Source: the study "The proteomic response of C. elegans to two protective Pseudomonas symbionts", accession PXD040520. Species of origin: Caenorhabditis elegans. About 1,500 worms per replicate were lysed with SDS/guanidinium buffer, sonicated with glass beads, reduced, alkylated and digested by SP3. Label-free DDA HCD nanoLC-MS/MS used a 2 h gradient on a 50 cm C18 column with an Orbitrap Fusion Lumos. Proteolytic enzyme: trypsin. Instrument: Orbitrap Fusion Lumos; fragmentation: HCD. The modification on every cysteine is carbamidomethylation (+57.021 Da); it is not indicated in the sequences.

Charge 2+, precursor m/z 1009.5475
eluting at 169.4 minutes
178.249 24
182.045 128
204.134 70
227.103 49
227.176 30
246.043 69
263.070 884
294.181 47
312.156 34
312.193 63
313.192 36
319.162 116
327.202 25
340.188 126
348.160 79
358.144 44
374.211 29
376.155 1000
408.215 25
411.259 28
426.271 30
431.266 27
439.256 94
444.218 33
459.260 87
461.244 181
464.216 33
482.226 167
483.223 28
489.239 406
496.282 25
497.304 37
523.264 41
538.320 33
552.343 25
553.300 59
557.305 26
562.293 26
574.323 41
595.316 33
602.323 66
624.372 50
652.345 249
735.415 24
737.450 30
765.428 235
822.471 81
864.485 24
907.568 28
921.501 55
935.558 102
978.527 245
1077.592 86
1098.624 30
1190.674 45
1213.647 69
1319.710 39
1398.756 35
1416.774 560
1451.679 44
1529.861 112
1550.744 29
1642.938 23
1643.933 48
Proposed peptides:
1. DM[Oxidation]IILPELVGGVIGIYN[Deamidated]GK | 0.99
Theoretical neutral mass: 2017.0806 Da; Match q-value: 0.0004; From protein: Small ribosomal subunit protein uS19 (rps-15, Q9XVP0); Protein positions: 88-106; Measured neutral mass: 2017.080 Da
Fragment matches: 204.13: y2 | 319.16: y3 | 482.23: y4 | 595.32: y5 | 864.49: y8 | 921.50: y9 | 978.53: y10 | 1077.59: y11 | 1190.67: y12 | 1319.71: y13 | 1416.77: y14 | 1529.86: y15 | 1642.94: y16 | 263.07: b2 | 376.16: b3 | 489.24: b4 | 602.32: b5 | 464.22: y4-18 | 1398.76: y14-18 | 312.16: b3-64 | 358.14: b3-18 | 538.32: b5-64 | 348.16: a3 | 461.24: a4 | 227.10: PE internal | 227.18: II internal | 327.20: LVGG internal | 340.19: LPE internal | 374.21: M[Oxidation]II internal | 439.26: PELV internal | 553.30: PELVGG internal